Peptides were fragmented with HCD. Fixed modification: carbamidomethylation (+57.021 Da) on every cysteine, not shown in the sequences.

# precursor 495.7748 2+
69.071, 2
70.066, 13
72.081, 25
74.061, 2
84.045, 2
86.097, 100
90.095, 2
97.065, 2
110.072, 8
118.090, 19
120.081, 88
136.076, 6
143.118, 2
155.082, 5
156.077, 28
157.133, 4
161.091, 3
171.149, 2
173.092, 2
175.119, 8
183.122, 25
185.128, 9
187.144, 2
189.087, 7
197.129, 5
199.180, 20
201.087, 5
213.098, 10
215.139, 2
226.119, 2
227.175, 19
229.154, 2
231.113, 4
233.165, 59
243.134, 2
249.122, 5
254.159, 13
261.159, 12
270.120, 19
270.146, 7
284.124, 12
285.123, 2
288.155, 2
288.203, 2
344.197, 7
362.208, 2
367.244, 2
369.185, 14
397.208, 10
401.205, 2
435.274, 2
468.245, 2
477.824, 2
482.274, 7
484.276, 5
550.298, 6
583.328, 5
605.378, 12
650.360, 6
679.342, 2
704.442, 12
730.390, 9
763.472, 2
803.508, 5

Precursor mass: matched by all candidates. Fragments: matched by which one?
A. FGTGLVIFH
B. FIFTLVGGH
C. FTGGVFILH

(B)

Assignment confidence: 0.99
Interpreted peaks:
m/z 86.097: immonium L/I
m/z 120.081: immonium F
m/z 233.165: a2
m/z 156.077: y1
m/z 72.081: immonium V
m/z 270.120: y3
m/z 369.185: y4
m/z 261.159: b2
m/z 213.098: y2
m/z 730.390: y7
m/z 110.072: immonium H
m/z 482.274: y5
m/z 344.197: internal IFT-H2O
m/z 583.328: y6
m/z 197.129: internal TL-H2O
m/z 249.122: internal FT
m/z 231.113: internal FT-H2O
m/z 215.139: internal TL
m/z 187.144: internal TL-CO
m/z 74.061: immonium T
m/z 362.208: internal IFT